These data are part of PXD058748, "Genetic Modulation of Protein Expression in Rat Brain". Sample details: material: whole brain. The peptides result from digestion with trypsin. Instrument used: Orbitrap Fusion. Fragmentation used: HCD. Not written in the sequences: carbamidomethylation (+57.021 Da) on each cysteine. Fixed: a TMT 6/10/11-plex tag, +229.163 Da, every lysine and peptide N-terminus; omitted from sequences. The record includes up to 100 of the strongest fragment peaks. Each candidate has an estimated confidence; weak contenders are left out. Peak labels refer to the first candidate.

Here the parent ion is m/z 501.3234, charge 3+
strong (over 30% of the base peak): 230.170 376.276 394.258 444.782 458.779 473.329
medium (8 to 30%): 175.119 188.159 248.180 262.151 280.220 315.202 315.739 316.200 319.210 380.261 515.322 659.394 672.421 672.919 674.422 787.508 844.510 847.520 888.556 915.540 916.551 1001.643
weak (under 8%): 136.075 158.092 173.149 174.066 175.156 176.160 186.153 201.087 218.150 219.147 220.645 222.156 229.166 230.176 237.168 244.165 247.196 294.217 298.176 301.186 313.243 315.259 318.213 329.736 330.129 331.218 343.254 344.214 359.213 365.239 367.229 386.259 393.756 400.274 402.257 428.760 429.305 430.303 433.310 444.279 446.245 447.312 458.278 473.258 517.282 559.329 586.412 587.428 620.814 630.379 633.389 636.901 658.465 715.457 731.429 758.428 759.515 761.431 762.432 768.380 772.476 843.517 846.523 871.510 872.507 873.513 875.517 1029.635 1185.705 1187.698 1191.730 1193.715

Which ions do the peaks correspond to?
376.276 -> y1 +K | 473.329 -> y2 +P | 237.168 -> y2++ | 586.412 -> y3 +I | 715.457 -> y4 +E | 915.540 -> y6 +AE | 587.428 -> b1 +K | 294.217 -> b1++ | 658.465 -> b2 +A | 329.736 -> b2++ | 787.508 -> b3 +E | 394.258 -> b3++ | 916.551 -> b4 +E | 458.779 -> b4++ | 1029.635 -> b5 +I | 515.322 -> b5++ | 759.515 -> a3 | 888.556 -> a4 | 1001.643 -> a5 | 330.129 -> int(AEE) | 230.170 -> intact tag

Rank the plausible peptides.
KAEEIPK (0.99)

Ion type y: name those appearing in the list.
y1, y2, y3, y4 and y6.

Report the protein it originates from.
Centrosomal protein 170 (Cep170, A0A0G2K315), residues 865 to 871 (other genes whose proteins hold it: 1).